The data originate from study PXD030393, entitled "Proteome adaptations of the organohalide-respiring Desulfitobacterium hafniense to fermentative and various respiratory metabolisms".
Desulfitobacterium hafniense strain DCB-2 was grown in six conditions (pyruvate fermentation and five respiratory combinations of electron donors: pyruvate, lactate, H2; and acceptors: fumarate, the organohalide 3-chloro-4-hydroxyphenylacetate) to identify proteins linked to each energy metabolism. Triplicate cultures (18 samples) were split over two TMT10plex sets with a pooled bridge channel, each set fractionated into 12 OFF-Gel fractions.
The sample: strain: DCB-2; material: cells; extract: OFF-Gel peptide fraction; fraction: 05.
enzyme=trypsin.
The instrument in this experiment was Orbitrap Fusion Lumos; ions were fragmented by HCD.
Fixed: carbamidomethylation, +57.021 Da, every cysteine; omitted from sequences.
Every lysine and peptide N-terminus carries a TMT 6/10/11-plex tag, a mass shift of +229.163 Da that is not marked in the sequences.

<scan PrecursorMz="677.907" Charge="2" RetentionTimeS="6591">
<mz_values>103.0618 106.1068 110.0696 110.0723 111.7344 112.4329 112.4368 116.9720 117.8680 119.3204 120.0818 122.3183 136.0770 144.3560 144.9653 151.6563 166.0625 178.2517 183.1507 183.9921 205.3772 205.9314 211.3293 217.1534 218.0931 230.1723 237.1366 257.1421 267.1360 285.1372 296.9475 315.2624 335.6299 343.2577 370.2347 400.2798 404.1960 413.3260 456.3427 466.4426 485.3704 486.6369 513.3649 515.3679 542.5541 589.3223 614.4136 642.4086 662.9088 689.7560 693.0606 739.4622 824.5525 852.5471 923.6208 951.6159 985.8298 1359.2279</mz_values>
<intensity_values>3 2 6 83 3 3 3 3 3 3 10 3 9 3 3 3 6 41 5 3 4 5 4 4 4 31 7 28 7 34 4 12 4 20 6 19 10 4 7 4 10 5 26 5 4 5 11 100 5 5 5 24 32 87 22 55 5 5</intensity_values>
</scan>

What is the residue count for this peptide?
Its length is 10 residues.

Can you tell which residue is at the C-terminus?
T = threonine.

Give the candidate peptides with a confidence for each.
  LGIEPLVHFT, probability 99%

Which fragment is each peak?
[(110.07, "imm. H"), (120.08, "imm. F"), (230.17, "tag ion"), (237.14, "internal-VH"), (257.14, "internal-HF-CO"), (267.14, "y2"), (285.14, "internal-HF"), (315.26, "a1"), (343.26, "b1"), (400.28, "b2"), (404.20, "y3"), (485.37, "a3"), (513.36, "b3"), (614.41, "a4"), (642.41, "b4"), (739.46, "b5"), (824.55, "a6"), (852.55, "b6"), (923.62, "a7"), (951.62, "b7")]

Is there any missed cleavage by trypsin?
Missed sites: 0.

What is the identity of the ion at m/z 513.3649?
The ion observed at m/z 513.3649 is b3. It represents the first 3 residues (LGI), charge 1+.